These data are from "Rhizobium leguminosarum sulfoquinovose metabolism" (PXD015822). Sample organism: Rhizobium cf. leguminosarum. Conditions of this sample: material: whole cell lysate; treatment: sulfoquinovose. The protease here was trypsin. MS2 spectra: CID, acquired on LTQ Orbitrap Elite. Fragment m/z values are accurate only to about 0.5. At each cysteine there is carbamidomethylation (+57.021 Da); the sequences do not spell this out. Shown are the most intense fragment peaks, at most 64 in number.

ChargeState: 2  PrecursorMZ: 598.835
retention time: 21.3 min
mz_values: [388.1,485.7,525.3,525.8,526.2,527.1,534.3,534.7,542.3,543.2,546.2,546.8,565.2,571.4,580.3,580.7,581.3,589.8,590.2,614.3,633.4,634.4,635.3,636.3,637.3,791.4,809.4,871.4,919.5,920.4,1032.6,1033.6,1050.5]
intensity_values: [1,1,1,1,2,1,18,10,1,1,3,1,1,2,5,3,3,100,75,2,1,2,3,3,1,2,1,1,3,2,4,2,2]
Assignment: EPVTRPEQLK, probability 0.99
Intensity explained: 49%
Bond coverage: 2 of 9
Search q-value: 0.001
Precursor neutral mass: 1195.655 Da
Residues whose order the peaks leave open: P2-R5, P6-K10
Peak annotations: 589.8 precursor-H2O 2+, 534.3 y9 2+, 1032.6 b9-H2O, 919.5 b8-H2O, 614.3 y5